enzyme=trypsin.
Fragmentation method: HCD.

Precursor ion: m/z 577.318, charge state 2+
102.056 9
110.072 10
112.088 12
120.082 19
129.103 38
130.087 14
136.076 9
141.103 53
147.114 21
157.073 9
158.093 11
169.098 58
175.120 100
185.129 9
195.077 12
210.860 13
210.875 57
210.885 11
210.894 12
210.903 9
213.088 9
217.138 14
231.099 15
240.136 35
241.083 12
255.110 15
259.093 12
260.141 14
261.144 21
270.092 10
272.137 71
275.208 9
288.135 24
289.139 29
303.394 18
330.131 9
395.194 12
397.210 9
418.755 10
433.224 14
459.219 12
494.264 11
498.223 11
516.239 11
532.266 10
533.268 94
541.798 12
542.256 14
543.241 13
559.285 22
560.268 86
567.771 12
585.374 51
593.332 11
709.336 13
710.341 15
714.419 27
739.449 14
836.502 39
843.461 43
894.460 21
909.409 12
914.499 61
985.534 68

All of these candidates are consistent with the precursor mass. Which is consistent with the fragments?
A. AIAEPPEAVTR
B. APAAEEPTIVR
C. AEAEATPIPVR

B fits best. b and y ions matched in the spectrum: 3 for A, 9 for B and 2 for C.

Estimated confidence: 99%
Peak assignments: y1 = 175.120, y9 = 985.534, y8 = 914.499, b2 = 169.098, a2 = 141.103, y5 = 585.374, y7 = 843.461, b3 = 240.136, y6 = 714.419, y10++ = 541.798, imm(R-NH3) = 112.088, internal PAAEE = 498.223, y1-NH3 = 158.093, imm(E) = 102.056, internal AEE = 330.131